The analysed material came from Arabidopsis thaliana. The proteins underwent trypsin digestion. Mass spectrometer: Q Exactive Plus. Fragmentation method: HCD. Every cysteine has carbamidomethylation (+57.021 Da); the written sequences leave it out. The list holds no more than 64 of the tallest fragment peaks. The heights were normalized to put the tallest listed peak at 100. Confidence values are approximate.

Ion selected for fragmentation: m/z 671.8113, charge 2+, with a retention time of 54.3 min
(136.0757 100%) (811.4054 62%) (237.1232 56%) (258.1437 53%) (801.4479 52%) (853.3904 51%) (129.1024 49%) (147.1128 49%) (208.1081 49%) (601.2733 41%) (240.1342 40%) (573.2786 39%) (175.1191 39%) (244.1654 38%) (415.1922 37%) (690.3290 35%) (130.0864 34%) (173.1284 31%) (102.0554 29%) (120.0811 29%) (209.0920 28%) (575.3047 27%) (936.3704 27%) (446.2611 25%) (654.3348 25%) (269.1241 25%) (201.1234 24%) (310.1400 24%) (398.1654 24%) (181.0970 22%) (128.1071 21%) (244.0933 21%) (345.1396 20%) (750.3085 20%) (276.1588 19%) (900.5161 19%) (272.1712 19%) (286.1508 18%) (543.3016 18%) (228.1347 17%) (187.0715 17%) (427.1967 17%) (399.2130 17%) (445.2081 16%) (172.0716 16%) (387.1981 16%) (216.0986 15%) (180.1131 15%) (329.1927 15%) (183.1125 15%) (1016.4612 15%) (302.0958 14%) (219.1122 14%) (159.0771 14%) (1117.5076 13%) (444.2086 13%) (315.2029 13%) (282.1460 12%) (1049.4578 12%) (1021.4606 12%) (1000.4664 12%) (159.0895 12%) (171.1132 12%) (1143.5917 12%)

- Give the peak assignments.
  102.0554 = imm(E), 129.1024 = y1-H2O+, 130.0864 = y1-NH3+, 136.0757 = imm(Y), 147.1128 = y1+, 208.1081 = b2-H2O+, 209.0920 = b2-NH3+, 258.1437 = y2-H2O+, 276.1588 = y2+, 302.0958 = DEG internal, 310.1400 = b3-NH3+, 427.1967 = y7++, 446.2611 = y4+, 575.3047 = y5+, 690.3290 = y6+, 750.3085 = b6-H2O+, 853.3904 = y7+, 936.3704 = b8-H2O+, 1016.4612 = y8+, 1049.4578 = b9-H2O+, 1117.5076 = y9+

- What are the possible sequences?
    QPTYYDEGLEK: very high

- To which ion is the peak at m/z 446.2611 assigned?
  The peak at m/z 446.2611 comes from y4+, that is, the last 4 residues (GLEK), charge 1+.